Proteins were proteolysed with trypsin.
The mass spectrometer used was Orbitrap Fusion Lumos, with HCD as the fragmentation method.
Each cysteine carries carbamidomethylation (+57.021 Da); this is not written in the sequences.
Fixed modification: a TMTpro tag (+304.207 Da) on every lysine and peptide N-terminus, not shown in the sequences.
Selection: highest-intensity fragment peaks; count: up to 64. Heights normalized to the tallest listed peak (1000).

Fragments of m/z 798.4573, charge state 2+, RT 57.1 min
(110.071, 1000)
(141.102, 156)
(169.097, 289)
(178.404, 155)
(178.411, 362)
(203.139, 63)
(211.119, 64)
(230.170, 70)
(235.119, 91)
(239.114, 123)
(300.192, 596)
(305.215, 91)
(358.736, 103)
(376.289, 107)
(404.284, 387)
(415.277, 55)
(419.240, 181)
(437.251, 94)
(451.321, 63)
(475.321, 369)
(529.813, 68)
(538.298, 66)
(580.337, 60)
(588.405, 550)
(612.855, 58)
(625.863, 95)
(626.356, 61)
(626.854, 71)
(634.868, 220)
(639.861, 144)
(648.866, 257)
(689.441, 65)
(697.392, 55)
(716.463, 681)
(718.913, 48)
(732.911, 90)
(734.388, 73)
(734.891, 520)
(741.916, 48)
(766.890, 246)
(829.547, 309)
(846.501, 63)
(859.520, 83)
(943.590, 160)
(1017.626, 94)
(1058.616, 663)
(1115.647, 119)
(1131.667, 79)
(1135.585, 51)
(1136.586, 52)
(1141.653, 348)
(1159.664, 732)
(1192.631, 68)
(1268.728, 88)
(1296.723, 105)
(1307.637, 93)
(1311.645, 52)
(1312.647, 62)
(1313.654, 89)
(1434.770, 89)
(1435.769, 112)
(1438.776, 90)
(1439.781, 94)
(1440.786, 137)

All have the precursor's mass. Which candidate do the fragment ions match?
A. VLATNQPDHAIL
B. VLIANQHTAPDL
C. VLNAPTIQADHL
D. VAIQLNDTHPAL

(D)
Matches (b and y ions) = 5 for A, 4 for B, 3 for C and 17 for D.

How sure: very high
Peak annotations: [(110.071, "immonium H"), (141.102, "int(PA-CO)"), (169.097, "int(PA)"), (203.139, "y2"), (211.119, "int(TH-CO)"), (235.119, "int(HP)"), (239.114, "int(TH)"), (300.192, "y3"), (305.215, "intact tag"), (376.289, "a1"), (404.284, "b1"), (419.240, "y4-H2O"), (437.251, "y4"), (475.321, "b2"), (538.298, "y5"), (588.405, "b3"), (639.861, "b9-H2O++"), (648.866, "b9++"), (697.392, "b10++"), (716.463, "b4"), (732.911, "b11++"), (829.547, "b5"), (943.590, "b6"), (1058.616, "b7"), (1131.667, "a8"), (1141.653, "b8-H2O"), (1159.664, "b8"), (1192.631, "y11"), (1268.728, "a9"), (1296.723, "b9")]